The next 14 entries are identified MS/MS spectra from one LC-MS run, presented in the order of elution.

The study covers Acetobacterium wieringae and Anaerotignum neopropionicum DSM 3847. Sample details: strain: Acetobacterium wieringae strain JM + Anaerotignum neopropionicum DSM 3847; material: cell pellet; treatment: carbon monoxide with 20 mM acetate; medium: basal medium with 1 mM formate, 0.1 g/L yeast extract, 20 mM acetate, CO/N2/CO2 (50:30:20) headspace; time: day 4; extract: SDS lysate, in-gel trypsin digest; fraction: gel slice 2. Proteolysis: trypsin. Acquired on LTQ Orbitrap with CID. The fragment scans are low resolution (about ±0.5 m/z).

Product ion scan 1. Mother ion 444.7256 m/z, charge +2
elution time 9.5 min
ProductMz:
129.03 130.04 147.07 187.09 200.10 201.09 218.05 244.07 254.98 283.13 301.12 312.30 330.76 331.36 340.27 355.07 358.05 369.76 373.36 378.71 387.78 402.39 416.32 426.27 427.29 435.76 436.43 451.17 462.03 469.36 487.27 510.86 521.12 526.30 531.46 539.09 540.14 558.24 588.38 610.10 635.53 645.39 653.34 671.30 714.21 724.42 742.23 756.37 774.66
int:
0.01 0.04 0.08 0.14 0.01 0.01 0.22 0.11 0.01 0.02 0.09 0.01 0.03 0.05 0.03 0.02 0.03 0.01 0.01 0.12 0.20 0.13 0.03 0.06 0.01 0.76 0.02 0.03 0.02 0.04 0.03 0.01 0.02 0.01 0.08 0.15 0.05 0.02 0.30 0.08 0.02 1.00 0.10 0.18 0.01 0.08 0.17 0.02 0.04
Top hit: GGEGGEALAK
Conf.: 99%
Not ruled out: -
Measured neutral mass: 887.437 Da
Interpreted peaks: 130.04 -> y1-NH3, 147.07 -> y1, 218.05 -> y2, 244.07 -> b3, 283.13 -> b4-H2O, 301.12 -> b4, 331.36 -> y3, 340.27 -> b5-H2O, 358.05 -> b5, 378.71 -> y8-H2O++, 387.78 -> y8++, 402.39 -> y4, 416.32 -> y9++, 435.76 -> parent-H2O++, 469.36 -> b6-H2O, 487.27 -> b6, 531.46 -> y5, 558.24 -> b7, 588.38 -> y6, 645.39 -> y7, 653.34 -> b8-H2O, 671.30 -> b8, 724.42 -> b9-H2O, 742.23 -> b9, 756.37 -> y8-H2O

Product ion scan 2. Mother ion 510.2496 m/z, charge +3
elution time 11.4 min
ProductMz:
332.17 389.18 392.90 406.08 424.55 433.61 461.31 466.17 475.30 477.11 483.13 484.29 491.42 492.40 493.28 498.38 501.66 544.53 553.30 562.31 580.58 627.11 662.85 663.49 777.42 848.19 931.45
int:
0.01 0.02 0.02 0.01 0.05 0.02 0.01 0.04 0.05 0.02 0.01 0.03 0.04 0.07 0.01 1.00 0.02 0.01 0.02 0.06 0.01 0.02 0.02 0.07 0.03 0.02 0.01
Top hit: EFM(ox)KQDATASAVSK
Conf.: 90%
Not ruled out: -
Measured neutral mass: 1527.727 Da
Interpreted peaks: 475.30 -> b8-H2O++, 484.29 -> b8++, 491.42 -> y5, 562.31 -> y6, 663.49 -> y7, 777.42 -> b6-H2O

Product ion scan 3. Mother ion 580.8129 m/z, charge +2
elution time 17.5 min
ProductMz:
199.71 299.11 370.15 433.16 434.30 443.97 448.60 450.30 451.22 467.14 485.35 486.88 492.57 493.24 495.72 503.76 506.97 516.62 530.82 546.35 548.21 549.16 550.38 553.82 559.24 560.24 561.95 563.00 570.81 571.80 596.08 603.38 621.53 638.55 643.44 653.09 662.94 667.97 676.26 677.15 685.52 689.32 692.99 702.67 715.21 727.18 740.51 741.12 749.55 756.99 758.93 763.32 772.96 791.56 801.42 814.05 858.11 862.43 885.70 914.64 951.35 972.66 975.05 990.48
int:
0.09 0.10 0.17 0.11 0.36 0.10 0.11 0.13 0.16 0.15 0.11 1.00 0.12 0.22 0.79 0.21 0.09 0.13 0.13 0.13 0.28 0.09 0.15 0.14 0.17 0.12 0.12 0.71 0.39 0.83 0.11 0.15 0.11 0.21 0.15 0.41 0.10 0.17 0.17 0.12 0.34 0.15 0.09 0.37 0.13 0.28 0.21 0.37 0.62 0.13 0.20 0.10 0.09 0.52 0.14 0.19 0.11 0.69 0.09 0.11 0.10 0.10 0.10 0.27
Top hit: AVQADLESTVK
Conf.: 99%
Not ruled out: -
Measured neutral mass: 1159.611 Da
Interpreted peaks: 299.11 -> b3, 370.15 -> b4, 434.30 -> y4, 467.14 -> b5-H2O, 485.35 -> b5, 495.72 -> y9++, 563.00 -> y5, 571.80 -> parent-H2O++, 676.26 -> y6, 727.18 -> b7, 791.56 -> y7, 862.43 -> y8, 990.48 -> y9

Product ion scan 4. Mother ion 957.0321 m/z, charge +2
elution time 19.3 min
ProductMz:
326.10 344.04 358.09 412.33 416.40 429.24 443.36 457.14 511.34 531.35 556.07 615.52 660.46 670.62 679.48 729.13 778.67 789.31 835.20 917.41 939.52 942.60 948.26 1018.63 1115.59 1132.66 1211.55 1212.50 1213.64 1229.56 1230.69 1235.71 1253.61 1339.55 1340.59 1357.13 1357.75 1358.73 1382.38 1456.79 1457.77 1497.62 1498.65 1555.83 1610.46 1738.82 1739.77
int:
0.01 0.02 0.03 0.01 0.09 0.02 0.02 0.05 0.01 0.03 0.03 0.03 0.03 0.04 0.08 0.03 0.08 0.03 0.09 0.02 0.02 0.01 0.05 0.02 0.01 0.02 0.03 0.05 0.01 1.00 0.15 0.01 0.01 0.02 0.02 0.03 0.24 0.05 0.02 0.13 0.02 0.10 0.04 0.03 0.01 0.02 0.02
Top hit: MIIVVKPNTKEEDIQR
Conf.: 99%
Not ruled out: -
Measured neutral mass: 1912.050 Da
Interpreted peaks: 358.09 -> b3, 416.40 -> y3, 429.24 -> a4, 457.14 -> b4, 531.35 -> y4, 556.07 -> b5, 615.52 -> y10++, 660.46 -> y5, 679.48 -> y11++, 729.13 -> y12++, 778.67 -> y13++, 789.31 -> y6, 835.20 -> y14++, 917.41 -> y7, 948.26 -> parent-H2O++, 1211.55 -> y10-H2O, 1212.50 -> y10-NH3, 1213.64 -> y10-NH3 iso1, 1229.56 -> y10, 1230.69 -> y10 iso1, 1235.71 -> b11-H2O, 1253.61 -> b11, 1357.75 -> y11, 1358.73 -> y11 iso1, 1456.79 -> y12, 1457.77 -> y12 iso1, 1497.62 -> b13, 1498.65 -> b13 iso1, 1555.83 -> y13, 1738.82 -> b15, 1739.77 -> b15 iso1

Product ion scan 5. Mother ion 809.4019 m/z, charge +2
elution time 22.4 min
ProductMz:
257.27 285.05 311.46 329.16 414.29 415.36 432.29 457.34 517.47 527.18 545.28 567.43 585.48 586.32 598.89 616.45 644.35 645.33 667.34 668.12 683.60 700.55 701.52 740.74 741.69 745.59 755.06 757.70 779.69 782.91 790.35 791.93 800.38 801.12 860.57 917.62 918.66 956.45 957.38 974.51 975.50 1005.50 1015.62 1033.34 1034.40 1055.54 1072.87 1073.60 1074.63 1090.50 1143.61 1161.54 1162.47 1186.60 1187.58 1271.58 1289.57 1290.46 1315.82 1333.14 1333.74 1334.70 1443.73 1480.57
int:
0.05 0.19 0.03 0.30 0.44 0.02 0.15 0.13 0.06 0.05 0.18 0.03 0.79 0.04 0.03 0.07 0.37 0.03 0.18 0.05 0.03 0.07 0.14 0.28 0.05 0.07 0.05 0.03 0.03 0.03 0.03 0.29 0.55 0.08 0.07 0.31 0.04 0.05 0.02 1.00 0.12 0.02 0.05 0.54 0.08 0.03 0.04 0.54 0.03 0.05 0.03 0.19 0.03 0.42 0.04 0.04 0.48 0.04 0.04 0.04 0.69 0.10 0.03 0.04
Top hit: HFFLVGGC(cam)DGAKPGR
Conf.: 99%
Not ruled out: -
Measured neutral mass: 1616.789 Da
Interpreted peaks: 257.27 -> a2, 285.05 -> b2, 329.16 -> y3, 414.29 -> b3-H2O, 415.36 -> b3-H2O iso1, 432.29 -> b3, 457.34 -> y4, 527.18 -> b4-H2O, 545.28 -> b4, 567.43 -> y6-H2O, 585.48 -> y6, 586.32 -> y6 iso1, 616.45 -> a5, 644.35 -> b5, 645.33 -> b5 iso1, 667.34 -> y13++, 700.55 -> y7, 701.52 -> b6, 740.74 -> y14++, 800.38 -> parent-H2O++, 860.57 -> y8, 917.62 -> y9, 918.66 -> y9 iso1, 956.45 -> y10-H2O, 974.51 -> y10, 975.50 -> y10 iso1, 1005.50 -> a9, 1015.62 -> b9-H2O, 1055.54 -> y11-H2O, 1073.60 -> y11, 1074.63 -> y11 iso1, 1090.50 -> b10, 1143.61 -> b11-H2O, 1161.54 -> b11, 1162.47 -> b11 iso1, 1186.60 -> y12, 1187.58 -> y12 iso1, 1271.58 -> b12-H2O, 1289.57 -> b12, 1290.46 -> b12 iso1, 1315.82 -> y13-H2O, 1333.74 -> y13, 1334.70 -> y13 iso1, 1443.73 -> b14

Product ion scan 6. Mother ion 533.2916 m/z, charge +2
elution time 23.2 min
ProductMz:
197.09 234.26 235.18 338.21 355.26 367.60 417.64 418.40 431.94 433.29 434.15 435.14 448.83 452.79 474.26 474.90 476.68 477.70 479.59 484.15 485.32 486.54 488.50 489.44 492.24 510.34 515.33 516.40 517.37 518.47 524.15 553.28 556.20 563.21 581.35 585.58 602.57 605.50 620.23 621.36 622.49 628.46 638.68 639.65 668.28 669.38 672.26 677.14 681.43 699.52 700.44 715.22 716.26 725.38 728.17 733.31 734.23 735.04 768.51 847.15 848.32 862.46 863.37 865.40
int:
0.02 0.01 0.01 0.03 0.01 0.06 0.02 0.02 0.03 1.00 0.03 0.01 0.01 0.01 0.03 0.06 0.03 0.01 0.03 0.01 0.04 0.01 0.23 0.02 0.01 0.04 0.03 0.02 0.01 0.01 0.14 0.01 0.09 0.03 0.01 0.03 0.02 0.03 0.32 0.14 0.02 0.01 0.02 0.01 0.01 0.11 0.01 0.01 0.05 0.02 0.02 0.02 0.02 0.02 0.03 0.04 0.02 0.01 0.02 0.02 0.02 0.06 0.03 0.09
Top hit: LSPVLAM(ox)YR
Conf.: 99%
Not ruled out: -
Measured neutral mass: 1064.569 Da
Interpreted peaks: 338.21 -> y2, 433.29 -> y7++, 485.32 -> y3, 510.34 -> b5, 524.15 -> parent-H2O++, 556.20 -> y4, 563.21 -> b6-H2O, 669.38 -> y5, 768.51 -> y6, 848.32 -> y7-NH3, 865.40 -> y7

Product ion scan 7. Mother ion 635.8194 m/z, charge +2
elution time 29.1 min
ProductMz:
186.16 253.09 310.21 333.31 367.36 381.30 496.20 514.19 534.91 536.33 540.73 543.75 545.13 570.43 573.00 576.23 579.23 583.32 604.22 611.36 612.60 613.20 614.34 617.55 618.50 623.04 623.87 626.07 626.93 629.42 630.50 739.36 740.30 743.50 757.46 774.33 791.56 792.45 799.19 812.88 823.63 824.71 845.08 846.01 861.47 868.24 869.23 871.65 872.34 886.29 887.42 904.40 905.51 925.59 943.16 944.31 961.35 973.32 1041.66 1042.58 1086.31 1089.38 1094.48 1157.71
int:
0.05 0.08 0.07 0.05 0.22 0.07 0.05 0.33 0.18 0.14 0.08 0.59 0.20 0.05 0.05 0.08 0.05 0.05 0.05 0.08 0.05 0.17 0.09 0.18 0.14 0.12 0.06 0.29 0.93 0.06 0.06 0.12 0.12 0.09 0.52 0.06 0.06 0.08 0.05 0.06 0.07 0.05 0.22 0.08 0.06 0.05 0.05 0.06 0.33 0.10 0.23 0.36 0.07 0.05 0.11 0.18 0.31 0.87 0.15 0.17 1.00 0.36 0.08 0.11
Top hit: IALTDNEFGKY
Conf.: 99%
Not ruled out: -
Measured neutral mass: 1269.624 Da
Interpreted peaks: 310.21 -> y2, 381.30 -> b4-H2O, 514.19 -> y4 or b5, 534.91 -> y9-H2O++, 543.75 -> y9++, 579.23 -> y10++, 626.93 -> parent-H2O++, 739.36 -> b7-H2O or y6-H2O, 757.46 -> y6 or b7, 872.34 -> y7, 886.29 -> b8-H2O, 887.42 -> b8-NH3, 904.40 -> b8, 905.51 -> b8 iso1, 944.31 -> b9-NH3, 961.35 -> b9, 973.32 -> y8, 1086.31 -> y9, 1089.38 -> b10

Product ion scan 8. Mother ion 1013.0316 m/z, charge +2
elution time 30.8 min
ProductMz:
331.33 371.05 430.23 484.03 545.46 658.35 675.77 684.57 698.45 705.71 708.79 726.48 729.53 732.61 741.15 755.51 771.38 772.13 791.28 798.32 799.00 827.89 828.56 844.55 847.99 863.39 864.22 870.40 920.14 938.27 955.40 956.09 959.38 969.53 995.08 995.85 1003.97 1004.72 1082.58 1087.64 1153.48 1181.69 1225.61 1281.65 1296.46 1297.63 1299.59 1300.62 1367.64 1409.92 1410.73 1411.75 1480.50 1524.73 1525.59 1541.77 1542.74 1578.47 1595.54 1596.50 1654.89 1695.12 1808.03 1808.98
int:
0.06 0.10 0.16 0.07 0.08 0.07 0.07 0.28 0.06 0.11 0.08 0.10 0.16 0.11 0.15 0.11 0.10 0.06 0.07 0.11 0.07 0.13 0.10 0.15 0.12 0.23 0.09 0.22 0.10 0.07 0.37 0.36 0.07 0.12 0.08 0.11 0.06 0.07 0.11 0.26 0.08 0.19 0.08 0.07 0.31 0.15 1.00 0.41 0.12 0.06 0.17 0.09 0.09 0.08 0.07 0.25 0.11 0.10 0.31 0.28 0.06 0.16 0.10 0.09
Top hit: DAIALNQPDKDDAIDVLAK
Conf.: 99%
Not ruled out: -
Measured neutral mass: 2024.049 Da
Interpreted peaks: 331.33 -> y3, 371.05 -> b4, 430.23 -> y4, 484.03 -> b5, 545.46 -> y5, 658.35 -> y6, 684.57 -> b13++, 698.45 -> a7, 726.48 -> b7, 729.53 -> y7, 741.15 -> b14++, 771.38 -> y14++, 827.89 -> y15++, 844.55 -> y8, 847.99 -> b16++, 863.39 -> y16++, 920.14 -> y17++, 938.27 -> b9, 955.40 -> y18++, 959.38 -> y9, 1003.97 -> parent-H2O++, 1087.64 -> y10, 1181.69 -> b11, 1281.65 -> y12-H2O, 1296.46 -> b12, 1297.63 -> b12 iso1, 1299.59 -> y12, 1300.62 -> y12 iso1, 1367.64 -> b13, 1409.92 -> y13-H2O, 1410.73 -> y13-NH3, 1411.75 -> y13-NH3 iso1, 1480.50 -> b14, 1524.73 -> y14-NH3, 1525.59 -> y14-NH3 iso1, 1541.77 -> y14, 1542.74 -> y14 iso1, 1595.54 -> b15, 1596.50 -> b15 iso1, 1654.89 -> y15, 1808.03 -> b17, 1808.98 -> b17 iso1

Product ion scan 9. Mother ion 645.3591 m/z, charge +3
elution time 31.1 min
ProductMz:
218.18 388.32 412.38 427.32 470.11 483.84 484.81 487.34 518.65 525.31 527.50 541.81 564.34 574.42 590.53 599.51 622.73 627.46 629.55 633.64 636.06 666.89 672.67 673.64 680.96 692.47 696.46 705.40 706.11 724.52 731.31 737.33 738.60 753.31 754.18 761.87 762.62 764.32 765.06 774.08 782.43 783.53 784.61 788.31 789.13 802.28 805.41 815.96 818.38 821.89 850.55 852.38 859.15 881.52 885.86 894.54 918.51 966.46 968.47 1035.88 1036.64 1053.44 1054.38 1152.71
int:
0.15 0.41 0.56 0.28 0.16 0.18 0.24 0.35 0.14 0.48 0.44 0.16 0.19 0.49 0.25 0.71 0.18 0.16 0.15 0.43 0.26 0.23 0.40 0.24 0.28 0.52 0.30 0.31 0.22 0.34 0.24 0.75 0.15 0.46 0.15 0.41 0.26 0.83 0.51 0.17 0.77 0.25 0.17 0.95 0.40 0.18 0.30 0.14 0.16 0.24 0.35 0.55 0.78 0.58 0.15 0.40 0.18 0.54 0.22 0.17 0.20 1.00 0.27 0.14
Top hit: KVAIIQEVSNDYSVGLAK
Conf.: 99%
Not ruled out: -
Measured neutral mass: 1933.055 Da
Interpreted peaks: 218.18 -> y2, 388.32 -> y4, 412.38 -> b4, 483.84 -> y9++, 484.81 -> b9++, 487.34 -> y5, 525.31 -> b5, 527.50 -> y10++, 541.81 -> b10++, 574.42 -> y6, 590.53 -> b11-H2O++, 599.51 -> b11++, 680.96 -> b12++, 696.46 -> y13-H2O++, 705.40 -> y13++, 724.52 -> b13++, 737.33 -> y7, 761.87 -> y14++, 765.06 -> b14-H2O++, 774.08 -> b14++, 782.43 -> b7, 783.53 -> b7 iso1, 802.28 -> b15++, 818.38 -> y15++, 852.38 -> y8, 859.15 -> b16++, 881.52 -> b8, 894.54 -> b17++, 966.46 -> y9, 968.47 -> b9, 1053.44 -> y10, 1054.38 -> y10 iso1

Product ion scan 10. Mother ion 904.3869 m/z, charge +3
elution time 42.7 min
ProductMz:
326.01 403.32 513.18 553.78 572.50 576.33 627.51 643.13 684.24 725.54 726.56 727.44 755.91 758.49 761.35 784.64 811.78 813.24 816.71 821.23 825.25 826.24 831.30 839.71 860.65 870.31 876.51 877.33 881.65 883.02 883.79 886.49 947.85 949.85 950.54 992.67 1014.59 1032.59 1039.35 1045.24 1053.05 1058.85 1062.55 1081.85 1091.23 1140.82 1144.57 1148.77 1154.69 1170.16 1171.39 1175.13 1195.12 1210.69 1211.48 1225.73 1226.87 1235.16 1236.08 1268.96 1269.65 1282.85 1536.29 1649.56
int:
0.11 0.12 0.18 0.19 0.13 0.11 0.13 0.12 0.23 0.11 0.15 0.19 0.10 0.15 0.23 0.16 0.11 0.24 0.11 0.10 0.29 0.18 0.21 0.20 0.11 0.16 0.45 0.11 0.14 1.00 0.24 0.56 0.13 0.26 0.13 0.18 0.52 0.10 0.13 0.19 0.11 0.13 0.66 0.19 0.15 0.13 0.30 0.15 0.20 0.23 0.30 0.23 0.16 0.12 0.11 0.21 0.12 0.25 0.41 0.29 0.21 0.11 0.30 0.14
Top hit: ADLDPTAEDYDMAQLWDDNEDIR
Conf.: 90%
Not ruled out: -
Measured neutral mass: 2710.139 Da
Interpreted peaks: 403.32 -> y3, 684.24 -> b7, 761.35 -> y6, 813.24 -> b8, 825.25 -> b15++, 876.51 -> y7, 877.33 -> y7 iso1, 949.85 -> y15++, 1014.59 -> y16++, 1062.55 -> y8, 1148.77 -> y19++, 1268.96 -> b22++, 1649.56 -> b15

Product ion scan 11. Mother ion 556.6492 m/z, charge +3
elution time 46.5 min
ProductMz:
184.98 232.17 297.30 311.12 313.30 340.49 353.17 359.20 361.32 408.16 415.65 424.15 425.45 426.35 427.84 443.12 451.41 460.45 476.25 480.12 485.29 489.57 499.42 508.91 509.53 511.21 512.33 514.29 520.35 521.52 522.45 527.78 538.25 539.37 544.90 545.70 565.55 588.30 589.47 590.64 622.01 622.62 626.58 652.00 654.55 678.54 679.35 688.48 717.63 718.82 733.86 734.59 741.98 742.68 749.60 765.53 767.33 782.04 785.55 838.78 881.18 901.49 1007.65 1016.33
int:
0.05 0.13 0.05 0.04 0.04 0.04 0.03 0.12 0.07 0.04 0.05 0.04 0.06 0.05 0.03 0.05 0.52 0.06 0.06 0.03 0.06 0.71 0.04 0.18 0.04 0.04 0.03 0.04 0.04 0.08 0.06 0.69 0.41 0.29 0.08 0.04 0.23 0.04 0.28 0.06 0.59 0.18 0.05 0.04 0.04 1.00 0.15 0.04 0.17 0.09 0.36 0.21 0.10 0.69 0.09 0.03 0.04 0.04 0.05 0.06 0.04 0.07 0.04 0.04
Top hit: SPQLILDAIKEVEGR
Conf.: 99%
Not ruled out: -
Measured neutral mass: 1666.926 Da
Interpreted peaks: 232.17 -> y2, 313.30 -> b3, 359.20 -> y6++, 361.32 -> y3, 451.41 -> y8++, 460.45 -> y4, 508.91 -> y9++, 521.52 -> b5-H2O, 527.78 -> y14+++, 565.55 -> y10++, 589.47 -> y5, 590.64 -> y5 iso1, 622.01 -> y11++, 654.55 -> b12++, 678.54 -> y12++, 717.63 -> y6, 718.82 -> y6 iso1, 742.68 -> y13++, 749.60 -> b7-H2O, 901.49 -> y8

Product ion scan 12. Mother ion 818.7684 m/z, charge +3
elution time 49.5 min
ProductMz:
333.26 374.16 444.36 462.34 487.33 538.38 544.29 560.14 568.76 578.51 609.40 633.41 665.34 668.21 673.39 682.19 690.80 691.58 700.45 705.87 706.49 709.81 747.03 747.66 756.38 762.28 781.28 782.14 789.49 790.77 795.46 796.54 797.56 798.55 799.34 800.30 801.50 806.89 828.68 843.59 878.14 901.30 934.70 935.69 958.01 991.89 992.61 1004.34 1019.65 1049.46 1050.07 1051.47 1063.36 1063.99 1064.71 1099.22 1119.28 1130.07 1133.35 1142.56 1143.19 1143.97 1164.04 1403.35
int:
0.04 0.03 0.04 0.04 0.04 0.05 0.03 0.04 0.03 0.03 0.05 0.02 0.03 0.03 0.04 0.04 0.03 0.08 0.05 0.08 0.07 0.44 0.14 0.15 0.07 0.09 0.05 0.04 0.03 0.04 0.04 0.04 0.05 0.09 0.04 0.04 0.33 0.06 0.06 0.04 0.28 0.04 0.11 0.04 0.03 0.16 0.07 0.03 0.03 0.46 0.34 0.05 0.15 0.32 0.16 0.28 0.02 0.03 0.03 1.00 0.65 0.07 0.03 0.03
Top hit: AVSVDDLVYC(cam)TIVDTGITASVKK
Conf.: 99%
Not ruled out: -
Measured neutral mass: 2453.283 Da
Interpreted peaks: 633.41 -> y6, 700.45 -> b7, 747.03 -> y14++, 762.28 -> y21+++, 828.68 -> y15++, 878.14 -> y16++, 934.70 -> y17++, 991.89 -> y18++, 1019.65 -> y10, 1049.46 -> y19++, 1099.22 -> y20++, 1142.56 -> y21++

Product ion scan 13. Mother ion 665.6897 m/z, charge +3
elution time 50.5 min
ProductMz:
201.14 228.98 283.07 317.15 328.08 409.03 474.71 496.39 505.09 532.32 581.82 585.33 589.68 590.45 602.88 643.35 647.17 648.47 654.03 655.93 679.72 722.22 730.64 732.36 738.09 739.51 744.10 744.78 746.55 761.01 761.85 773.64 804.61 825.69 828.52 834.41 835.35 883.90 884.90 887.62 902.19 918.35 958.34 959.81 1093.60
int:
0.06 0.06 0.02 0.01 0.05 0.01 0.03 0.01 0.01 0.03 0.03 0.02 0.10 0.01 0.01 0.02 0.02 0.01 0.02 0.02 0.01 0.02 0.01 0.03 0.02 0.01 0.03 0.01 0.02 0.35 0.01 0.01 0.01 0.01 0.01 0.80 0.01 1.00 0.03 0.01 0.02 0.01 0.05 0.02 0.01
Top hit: DIVFGEGALSYLAGLEGKR
Conf.: 90%
Not ruled out: -
Measured neutral mass: 1994.047 Da
Interpreted peaks: 201.14 -> a2, 228.98 -> b2, 328.08 -> b3, 532.32 -> b5, 589.68 -> y17+++, 732.36 -> y14++, 761.01 -> y15++, 834.41 -> y16++, 883.90 -> y17++

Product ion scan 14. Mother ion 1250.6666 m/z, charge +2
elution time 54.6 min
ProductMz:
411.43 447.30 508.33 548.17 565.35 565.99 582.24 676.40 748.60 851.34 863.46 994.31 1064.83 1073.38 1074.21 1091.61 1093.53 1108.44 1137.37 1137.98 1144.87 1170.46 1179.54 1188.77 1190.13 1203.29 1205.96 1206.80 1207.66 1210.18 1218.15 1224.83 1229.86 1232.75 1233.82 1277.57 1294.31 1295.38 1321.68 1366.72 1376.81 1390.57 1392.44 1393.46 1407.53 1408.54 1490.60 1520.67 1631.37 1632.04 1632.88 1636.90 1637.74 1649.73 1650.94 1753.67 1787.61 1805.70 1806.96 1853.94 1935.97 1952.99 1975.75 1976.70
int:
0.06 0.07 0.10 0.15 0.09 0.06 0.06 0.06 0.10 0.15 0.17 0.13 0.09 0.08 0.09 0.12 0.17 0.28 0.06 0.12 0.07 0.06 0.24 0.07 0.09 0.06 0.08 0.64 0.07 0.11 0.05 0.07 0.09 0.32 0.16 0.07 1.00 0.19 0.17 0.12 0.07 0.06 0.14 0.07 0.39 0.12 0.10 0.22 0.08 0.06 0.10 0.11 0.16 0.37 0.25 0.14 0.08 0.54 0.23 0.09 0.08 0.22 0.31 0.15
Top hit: IIQGLGLGVEILDANMDSLTGNEK
Conf.: 90%
Not ruled out: -
Measured neutral mass: 2499.319 Da
Interpreted peaks: 447.30 -> y4, 508.33 -> b5-NH3, 548.17 -> y5, 565.35 -> b6-NH3, 582.24 -> b6, 851.34 -> b9, 863.46 -> y8, 994.31 -> y9, 1073.38 -> y21++, 1093.53 -> b11, 1108.44 -> y10, 1137.98 -> y22++, 1179.54 -> y11, 1188.77 -> b12-H2O, 1206.80 -> b12, 1207.66 -> b12 iso1, 1277.57 -> y12-NH3, 1294.31 -> y12, 1295.38 -> y12 iso1, 1321.68 -> b13, 1390.57 -> y13-NH3, 1407.53 -> y13, 1408.54 -> y13 iso1, 1520.67 -> y14, 1637.74 -> b16, 1649.73 -> y15, 1787.61 -> y17-H2O, 1805.70 -> y17, 1935.97 -> b19-NH3, 1952.99 -> b19, 1975.75 -> y19, 1976.70 -> y19 iso1